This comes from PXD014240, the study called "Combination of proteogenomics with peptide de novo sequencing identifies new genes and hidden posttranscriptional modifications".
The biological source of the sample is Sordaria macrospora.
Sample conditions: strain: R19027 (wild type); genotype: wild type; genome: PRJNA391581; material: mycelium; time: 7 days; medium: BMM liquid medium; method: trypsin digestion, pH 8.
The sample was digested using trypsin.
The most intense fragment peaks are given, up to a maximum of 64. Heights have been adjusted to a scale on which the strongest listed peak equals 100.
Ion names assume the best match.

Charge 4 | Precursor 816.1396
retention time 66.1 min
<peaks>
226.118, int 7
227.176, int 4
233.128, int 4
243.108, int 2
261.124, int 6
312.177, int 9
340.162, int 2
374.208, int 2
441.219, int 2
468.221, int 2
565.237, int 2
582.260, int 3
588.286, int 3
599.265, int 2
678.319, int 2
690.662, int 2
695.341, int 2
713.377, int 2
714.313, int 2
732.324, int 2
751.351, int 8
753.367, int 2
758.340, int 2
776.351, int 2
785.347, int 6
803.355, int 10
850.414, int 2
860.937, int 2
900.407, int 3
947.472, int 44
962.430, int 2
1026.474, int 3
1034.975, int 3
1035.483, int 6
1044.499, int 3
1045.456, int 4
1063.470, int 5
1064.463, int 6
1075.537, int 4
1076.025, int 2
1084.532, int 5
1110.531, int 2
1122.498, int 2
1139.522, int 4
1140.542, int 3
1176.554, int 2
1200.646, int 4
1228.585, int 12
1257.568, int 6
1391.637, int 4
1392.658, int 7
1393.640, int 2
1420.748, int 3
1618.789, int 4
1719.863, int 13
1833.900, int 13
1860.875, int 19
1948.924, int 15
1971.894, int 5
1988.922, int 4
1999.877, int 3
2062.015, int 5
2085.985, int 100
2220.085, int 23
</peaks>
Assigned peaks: y2 +HR at 312.177; y3 +E at 441.219; y4 +F at 588.286; y5 +Y at 751.351; y6 +V at 850.414; y7 +P at 947.472; y8 +H at 1084.532; y10 +GS at 1228.585; y11 +Y at 1391.637; y15 at 1860.875; y16 +Q at 1988.922; y17 +P at 2085.985; b6 at 732.324; b7 +A at 803.355; b8 +P at 900.407; b9 +Y at 1063.470; b10 +I at 1176.554; y16-17 at 1971.894; y17-17^2 at 1034.975; b6-18 at 714.313; b7-18 at 785.347; b9-18 at 1045.456; a9 at 1035.483; PQ internal at 226.118; PY-28 internal at 233.128; QN internal at 243.108; PY internal at 261.124; PQN internal at 340.162; PYI internal at 374.208; PQNQ internal at 468.221; PQNQN internal at 582.260; PQNQNL internal at 695.341
Proposed peptides:
- TLWN(deam)SEAPYIPQNQNLYGSHPVYFEHR - high, 90%
Molecular formula: C150H209N39O44
Monoisotopic mass: 3260.5316 Da
Mass error: -0.7 ppm
Bonds covered: 16 of 26
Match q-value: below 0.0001
Protein match: alpha-glucosidase (SMACR_08660, A0A8S8ZKC9)
Residues: 174-200
Species: Sordaria macrospora